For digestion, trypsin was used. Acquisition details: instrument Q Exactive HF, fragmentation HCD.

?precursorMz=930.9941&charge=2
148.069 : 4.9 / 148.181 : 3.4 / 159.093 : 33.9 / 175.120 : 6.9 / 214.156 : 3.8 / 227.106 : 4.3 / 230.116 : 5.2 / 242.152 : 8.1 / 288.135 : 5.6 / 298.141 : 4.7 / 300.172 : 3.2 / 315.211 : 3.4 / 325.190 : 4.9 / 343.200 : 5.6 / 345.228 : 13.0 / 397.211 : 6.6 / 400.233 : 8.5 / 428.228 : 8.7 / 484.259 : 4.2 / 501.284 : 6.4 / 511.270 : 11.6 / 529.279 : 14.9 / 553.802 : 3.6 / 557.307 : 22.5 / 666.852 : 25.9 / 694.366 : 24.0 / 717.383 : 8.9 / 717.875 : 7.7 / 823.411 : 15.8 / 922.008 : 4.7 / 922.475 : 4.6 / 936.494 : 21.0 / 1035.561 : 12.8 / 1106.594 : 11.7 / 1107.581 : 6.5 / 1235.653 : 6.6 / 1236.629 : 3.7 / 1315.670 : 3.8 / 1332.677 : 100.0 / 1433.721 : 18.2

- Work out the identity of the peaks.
  175.120 → y1 +R
345.228 → y3 +AV
557.307 → y5 +PD
694.366 → y6 +H
823.411 → y7 +E
936.494 → y8 +I
1035.561 → y9 +V
1106.594 → y10 +A
553.802 → y10++
1235.653 → y11 +E
1332.677 → y12 +P
666.852 → y12++
1433.721 → y13 +T
717.383 → y13++
242.152 → b3 +AGL
428.228 → b4 +W
529.279 → b5 +T
1315.670 → y12-NH3
511.270 → b5-H2O
214.156 → a3
400.233 → a4
501.284 → a5
922.475 → p-NH3++
227.106 → internal PE
288.135 → internal WT
298.141 → internal PEA
300.172 → internal LW
397.211 → internal PEAV
159.093 → Imm-W

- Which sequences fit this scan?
  AGLWTPEAVIEHPDAVR
How sure: 99%
Runners-up: n/a